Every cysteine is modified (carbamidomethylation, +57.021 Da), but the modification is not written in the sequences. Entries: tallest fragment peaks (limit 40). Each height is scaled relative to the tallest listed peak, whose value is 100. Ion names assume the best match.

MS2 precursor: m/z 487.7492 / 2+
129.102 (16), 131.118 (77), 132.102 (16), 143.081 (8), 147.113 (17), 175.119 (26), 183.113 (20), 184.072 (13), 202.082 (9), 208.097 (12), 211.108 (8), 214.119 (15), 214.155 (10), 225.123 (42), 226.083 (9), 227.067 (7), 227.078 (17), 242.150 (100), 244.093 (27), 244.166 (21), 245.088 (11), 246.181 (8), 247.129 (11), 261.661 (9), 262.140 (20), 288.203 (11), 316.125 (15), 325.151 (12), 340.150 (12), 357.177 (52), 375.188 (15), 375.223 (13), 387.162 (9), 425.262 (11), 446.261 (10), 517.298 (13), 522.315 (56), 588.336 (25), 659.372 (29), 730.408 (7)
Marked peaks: y(1)-H2O 129.102 | y(1) 147.113 | internal AAA 214.119 | b(2)-H2O 227.078 | b(2) 245.088 | y(2) 262.140 | b(3) 316.125 | y(3) 375.223 | b(4) 387.162 | y(4) 446.261 | y(5) 517.298 | y(6) 588.336 | y(7) 659.372 | y(8) 730.408
Best match: (carb)-SNAAAAALDK [near certain, 99%]
Modifications: carbamylation on the N-terminus | Monoisotopic mass: 973.4829 Da | Precursor error: +1.0 ppm | Observed mass: 973.484 Da

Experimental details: Sample organism: Homo sapiens. Experimental condition: clinical group: histologically normal; time: adult; material: esophagus; extract: basic reversed-phase peptide fractionation; method: basic reversed-phase fractionation, LTQ Orbitrap Elite; fraction: 07. The proteins had been digested by trypsin. Fragmentation method: HCD.